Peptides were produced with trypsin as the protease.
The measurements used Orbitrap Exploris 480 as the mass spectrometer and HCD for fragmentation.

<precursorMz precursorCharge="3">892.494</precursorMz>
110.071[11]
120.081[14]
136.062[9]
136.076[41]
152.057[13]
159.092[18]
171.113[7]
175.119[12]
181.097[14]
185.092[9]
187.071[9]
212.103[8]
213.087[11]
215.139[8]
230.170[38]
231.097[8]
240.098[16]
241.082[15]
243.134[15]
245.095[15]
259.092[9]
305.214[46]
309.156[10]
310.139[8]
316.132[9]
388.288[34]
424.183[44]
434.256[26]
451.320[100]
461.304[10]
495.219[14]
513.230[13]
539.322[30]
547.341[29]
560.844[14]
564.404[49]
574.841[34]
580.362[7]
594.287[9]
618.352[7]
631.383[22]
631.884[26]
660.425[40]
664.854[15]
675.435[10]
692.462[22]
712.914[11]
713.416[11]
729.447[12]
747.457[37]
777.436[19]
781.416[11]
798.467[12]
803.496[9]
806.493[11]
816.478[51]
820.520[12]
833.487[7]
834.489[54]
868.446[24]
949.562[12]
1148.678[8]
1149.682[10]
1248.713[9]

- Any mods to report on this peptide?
  Yes. On the peptide: a TMTpro tag on the N-terminus and a TMTpro tag on K19.

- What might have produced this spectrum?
  [TMTpro]-EILSSPPNDAVGELEQQLK[TMTpro]
Confidence in the match: 0.99

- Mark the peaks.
  m/z 451.320: y1+
m/z 564.404: y2+
m/z 692.462: y3+
m/z 820.520: y4+
m/z 949.562: y5+
m/z 1248.713: y8+
m/z 434.256: b1+
m/z 547.341: b2+
m/z 660.425: b3+
m/z 747.457: b4+
m/z 834.489: b5+
m/z 675.435: y3-NH3+
m/z 803.496: y4-NH3+
m/z 729.447: b4-H2O+
m/z 816.478: b5-H2O+
m/z 806.493: a5+
m/z 309.156: int PPN
m/z 424.183: int PPND
m/z 495.219: int PPNDA
m/z 594.287: int PPNDAV
m/z 305.214: whole tag

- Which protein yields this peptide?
  Protein Hook homolog 1 (HOOK1, Q9UJC3), residues 163 to 181.

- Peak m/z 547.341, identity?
  The signal at m/z 547.341 is annotated b2+: the first 2 residues (EI), charge 1+.

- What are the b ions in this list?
  b1, b2, b3, b4 and b5.